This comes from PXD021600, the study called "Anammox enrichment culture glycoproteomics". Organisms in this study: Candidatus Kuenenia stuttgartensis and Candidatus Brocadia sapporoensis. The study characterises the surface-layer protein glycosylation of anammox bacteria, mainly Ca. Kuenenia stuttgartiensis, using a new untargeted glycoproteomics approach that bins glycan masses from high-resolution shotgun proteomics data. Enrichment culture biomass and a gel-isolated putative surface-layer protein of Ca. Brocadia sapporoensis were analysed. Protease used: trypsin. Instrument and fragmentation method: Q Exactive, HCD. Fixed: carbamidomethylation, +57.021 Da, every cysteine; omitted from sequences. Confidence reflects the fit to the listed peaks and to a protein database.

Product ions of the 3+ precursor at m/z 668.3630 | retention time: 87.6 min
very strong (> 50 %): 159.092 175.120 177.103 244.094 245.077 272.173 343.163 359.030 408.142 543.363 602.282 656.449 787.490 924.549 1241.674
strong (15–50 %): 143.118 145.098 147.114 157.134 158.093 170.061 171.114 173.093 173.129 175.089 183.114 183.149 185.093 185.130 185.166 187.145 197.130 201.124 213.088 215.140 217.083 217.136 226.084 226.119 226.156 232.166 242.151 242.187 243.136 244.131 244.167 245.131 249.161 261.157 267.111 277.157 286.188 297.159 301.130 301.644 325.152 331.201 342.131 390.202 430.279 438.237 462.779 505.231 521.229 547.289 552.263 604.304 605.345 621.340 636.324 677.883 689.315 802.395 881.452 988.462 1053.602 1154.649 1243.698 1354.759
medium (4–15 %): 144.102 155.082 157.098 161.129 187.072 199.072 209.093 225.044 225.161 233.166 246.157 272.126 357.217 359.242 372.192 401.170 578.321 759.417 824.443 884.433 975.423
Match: LKDEYLSTEHMLLALAR
Conf.: 99%
Mods: none
Elemental formula: C89H147N23O27S
Precursor error: +5.7 ppm
Explained intensity: 32%
Bond coverage: 15 of 16
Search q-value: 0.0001
Taxon: Kuenenia stuttgartiensis
Residues the ladder does not order: L1-K2
What each peak is: 787.490 [y7], 656.449 [y6], 175.120 [y1], 1241.674 [y11], 543.363 [y5], 924.549 [y8], 408.142 [DEY internal], 430.279 [y4], 621.340 [y11(2+)], 1154.649 [y10], 242.187 [b2], 462.779 [y8(2+)], 1053.602 [y9], 881.452 [y15(2+)], 521.229 [DEYL internal], 158.093 [y1-NH3], 677.883 [y12(2+)], 1354.759 [y12], 759.417 [y13(2+)], 246.157 [y2], 357.217 [b3], 359.242 [y3], 225.161 [b2-NH3]